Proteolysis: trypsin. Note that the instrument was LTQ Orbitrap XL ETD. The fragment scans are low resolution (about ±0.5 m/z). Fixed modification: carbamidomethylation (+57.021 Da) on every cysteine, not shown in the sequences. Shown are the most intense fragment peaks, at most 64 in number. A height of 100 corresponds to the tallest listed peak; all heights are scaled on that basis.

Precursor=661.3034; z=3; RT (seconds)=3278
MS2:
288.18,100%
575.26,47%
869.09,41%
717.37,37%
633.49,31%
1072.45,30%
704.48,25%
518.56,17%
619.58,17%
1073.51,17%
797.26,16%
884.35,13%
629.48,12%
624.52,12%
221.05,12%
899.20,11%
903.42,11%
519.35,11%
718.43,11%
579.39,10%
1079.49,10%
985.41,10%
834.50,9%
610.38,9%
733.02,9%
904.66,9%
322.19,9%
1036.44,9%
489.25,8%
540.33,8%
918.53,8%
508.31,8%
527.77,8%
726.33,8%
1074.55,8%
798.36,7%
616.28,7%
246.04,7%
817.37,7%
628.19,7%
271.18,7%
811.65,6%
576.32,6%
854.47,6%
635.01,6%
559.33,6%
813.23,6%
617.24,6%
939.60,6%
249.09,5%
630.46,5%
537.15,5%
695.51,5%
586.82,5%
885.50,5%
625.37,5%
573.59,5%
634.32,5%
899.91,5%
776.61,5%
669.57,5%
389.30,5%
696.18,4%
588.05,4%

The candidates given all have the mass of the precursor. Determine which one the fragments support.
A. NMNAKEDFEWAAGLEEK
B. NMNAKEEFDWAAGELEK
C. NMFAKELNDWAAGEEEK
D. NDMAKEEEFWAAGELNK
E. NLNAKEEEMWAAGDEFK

Answer: B

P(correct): 0.99
Peak labels:
389.30 → y3
575.26 → y5
288.18 → y5++
717.37 → y7
903.42 → y8
776.61 → y13++
869.09 → y15++
246.04 → b2
559.33 → b5
817.37 → b7
1079.49 → b9
540.33 → b9++
633.49 → b10++
704.48 → b12++
733.02 → b13++
797.26 → b14++
918.53 → b16++
576.32 → y5 M+1
718.43 → y7 M+1